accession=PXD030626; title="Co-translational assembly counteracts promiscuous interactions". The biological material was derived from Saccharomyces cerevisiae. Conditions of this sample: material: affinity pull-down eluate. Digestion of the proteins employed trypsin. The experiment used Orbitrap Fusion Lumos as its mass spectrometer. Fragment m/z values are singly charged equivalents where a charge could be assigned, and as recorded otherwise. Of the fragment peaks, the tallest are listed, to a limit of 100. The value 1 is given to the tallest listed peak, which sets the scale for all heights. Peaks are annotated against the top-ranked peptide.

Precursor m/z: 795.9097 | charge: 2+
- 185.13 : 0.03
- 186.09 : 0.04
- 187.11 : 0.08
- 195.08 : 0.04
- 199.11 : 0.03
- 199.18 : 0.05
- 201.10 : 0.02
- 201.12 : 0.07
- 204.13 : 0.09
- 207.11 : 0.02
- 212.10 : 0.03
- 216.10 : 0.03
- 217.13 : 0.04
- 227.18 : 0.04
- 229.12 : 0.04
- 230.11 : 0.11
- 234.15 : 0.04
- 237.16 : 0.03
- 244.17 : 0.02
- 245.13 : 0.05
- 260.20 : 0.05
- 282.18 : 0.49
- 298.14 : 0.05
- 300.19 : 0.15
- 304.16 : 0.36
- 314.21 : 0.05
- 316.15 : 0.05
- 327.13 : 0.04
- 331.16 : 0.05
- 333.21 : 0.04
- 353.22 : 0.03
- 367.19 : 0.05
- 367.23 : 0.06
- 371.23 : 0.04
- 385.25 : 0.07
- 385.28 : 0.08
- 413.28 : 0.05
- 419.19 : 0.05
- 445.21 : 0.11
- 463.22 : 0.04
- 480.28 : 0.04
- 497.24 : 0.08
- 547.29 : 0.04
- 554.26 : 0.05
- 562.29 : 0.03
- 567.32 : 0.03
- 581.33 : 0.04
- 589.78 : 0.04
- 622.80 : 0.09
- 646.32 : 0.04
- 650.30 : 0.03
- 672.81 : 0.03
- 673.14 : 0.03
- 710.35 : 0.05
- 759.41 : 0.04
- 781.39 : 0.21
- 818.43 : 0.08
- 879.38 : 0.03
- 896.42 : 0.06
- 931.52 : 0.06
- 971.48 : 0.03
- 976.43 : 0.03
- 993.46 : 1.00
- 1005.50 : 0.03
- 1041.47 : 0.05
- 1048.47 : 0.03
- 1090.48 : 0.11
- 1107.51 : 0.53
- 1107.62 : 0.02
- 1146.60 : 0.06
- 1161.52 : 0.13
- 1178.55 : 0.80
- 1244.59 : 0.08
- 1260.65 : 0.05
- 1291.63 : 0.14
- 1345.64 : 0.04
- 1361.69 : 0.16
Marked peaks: y(2) 304.16; y(3) 419.19; y(4) 547.29; y(5) 710.35; y(6) 781.39; y(7) 896.42; y(8) 993.46; y(8)++ 497.24; y(9) 1107.51; y(9)++ 554.26; y(10) 1178.55; y(10)++ 589.78; y(11) 1291.63; y(11)++ 646.32; b(2) 187.11; b(3) 300.19; b(4) 413.28; y(7)-NH3 879.38; y(8)-NH3 976.43; y(9)-NH3 1090.48; y(10)-NH3 1161.52; b(3)-H2O 282.18; b(6)-NH3 581.33; a(4) 385.28; internal-IA 185.13; internal-AN 186.09; internal-LI-CO 199.18; internal-SL 201.12; internal-NP 212.10; internal-LI 227.18; internal-SLI 314.21; internal-NPD 327.13; internal-SLIA 385.25
Likeliest peptide: VSLIANPDAYKDER
ID confidence: 0.99
Error: -0.1 ppm
Matched intensity: 70%
Organism: Saccharomyces cerevisiae